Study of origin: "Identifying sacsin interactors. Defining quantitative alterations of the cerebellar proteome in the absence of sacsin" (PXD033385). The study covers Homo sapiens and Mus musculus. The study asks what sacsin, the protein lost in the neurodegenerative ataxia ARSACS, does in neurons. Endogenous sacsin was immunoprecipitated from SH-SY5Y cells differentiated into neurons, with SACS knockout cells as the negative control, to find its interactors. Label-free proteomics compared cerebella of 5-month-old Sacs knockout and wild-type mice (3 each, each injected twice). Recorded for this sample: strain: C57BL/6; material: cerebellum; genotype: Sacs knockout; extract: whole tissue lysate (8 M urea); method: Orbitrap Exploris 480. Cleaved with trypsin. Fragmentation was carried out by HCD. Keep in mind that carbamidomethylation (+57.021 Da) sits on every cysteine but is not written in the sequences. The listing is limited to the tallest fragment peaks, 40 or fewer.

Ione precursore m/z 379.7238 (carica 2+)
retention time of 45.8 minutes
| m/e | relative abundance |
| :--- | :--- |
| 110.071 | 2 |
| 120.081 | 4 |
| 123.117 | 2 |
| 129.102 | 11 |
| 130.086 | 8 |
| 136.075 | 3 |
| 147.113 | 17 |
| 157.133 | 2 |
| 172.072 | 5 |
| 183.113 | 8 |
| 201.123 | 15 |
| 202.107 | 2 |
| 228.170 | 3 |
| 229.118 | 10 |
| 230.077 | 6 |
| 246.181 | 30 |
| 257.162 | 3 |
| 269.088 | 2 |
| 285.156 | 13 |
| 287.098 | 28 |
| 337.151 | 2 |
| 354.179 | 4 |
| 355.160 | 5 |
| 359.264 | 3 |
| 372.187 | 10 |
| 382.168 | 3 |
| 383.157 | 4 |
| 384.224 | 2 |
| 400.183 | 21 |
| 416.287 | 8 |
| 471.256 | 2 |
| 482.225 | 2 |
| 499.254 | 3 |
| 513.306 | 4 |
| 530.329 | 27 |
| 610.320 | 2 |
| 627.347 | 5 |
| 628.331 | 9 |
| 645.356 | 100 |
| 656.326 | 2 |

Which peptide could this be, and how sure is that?
IDNGIVK, 99%

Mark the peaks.
129.102: y_1-H2O, 130.086: y_1-NH3, 147.113: y_1, 172.072: internal NG, 201.123: a_2, 228.170: y_2-H2O, 229.118: b_2, 230.077: internal DN, 246.181: y_2, 285.156: internal NGI, 287.098: internal DNG, 359.264: y_3, 372.187: a_4, 382.168: b_4-H2O, 383.157: b_4-NH3, 384.224: internal NGIV, 400.183: b_4, 416.287: y_4, 513.306: y_5-NH3, 530.329: y_5, 627.347: y_6-H2O, 628.331: y_6-NH3, 645.356: y_6

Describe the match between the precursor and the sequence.
-0.5 ppm, based on a calculated m/z of 379.7240.

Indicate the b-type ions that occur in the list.
b2 and b4.